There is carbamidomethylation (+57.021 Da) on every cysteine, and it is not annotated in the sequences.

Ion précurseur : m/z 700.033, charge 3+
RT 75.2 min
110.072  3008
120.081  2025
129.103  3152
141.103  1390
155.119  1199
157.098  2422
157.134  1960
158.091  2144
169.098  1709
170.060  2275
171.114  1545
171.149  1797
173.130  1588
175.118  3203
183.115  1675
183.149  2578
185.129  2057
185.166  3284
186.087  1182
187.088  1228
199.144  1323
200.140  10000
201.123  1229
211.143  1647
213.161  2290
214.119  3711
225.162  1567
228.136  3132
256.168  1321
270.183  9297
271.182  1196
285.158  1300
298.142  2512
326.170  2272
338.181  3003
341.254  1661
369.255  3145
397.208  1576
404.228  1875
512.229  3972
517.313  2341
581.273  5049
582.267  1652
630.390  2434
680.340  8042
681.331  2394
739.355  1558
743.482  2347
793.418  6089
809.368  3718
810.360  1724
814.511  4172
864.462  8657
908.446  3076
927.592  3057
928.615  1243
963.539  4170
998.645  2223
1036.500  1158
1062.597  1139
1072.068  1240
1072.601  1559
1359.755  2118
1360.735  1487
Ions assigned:
  175.12 y_1
  338.18 y_2
  581.27 y_4
  680.34 y_5
  793.42 y_6
  397.21 y_6(2+)
  864.46 y_7
  963.54 y_8
  1062.60 y_9
  228.14 b_2
  739.36 b_7
  1036.50 b_10
  158.09 y_1-NH3
  200.14 a_2
  298.14 internal EPA
  326.17 internal PID
Candidates:
* NLPIDGEPAEVVALVNEYR (confidence 0.99)
Mods: none; Molecular formula: C93H148N24O31; Calculated mass: 2097.0742 Da; Matched intensity: 37%; Species: Mycobacterium tuberculosis; Neutral mass: 2097.077 Da; Residues whose order the peaks leave open: N1-L2, P3-E7, P8-E10, N16-E17
Apparently also in the isolation window: GVLVVNAPTSNIHSAAEHALALLLAASR [z=4] - b_2 157.10, b_3 270.18, y_4 404.23, y_5 517.31, y_7 743.48, y_10 998.65

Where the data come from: The sample originates from Mycobacterium tuberculosis. Experimental condition: material: cells; medium: Middlebrook 7H9 with OADC; extract: whole-cell lysate, in-gel trypsin digest. The sample was digested using trypsin. The mass spectrometer used for acquisition was Q Exactive.